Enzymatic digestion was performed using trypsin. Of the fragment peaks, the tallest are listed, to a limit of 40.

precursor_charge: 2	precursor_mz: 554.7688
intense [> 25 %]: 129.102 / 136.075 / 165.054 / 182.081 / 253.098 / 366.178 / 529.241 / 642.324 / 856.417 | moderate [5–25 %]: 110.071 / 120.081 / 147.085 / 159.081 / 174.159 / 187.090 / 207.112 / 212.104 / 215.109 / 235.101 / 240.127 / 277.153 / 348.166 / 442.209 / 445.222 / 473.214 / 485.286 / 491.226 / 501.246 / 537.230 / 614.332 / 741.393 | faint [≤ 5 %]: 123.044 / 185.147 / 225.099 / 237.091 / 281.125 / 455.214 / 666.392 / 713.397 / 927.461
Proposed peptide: DHIYIVDAY 99%
Calculated monoisotopic mass: 1107.5237 Da
Precursor mass error: -0.6 ppm
Matched intensity: 58%
Bond coverage: 6 of 8
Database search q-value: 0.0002
Observed mass: 1107.523 Da
Termini: one end was not made by the enzyme
Residues whose order the peaks leave open: D1-I3
Peak annotations:
182.08  y1
366.18  b3
529.24  b4
136.08  imm(Y)
642.32  b5
856.42  b7
741.39  b6
110.07  imm(H)
614.33  a5
501.25  a4
348.17  b3-H2O
277.15  int. IY
927.46  b8
713.40  a6
225.10  a2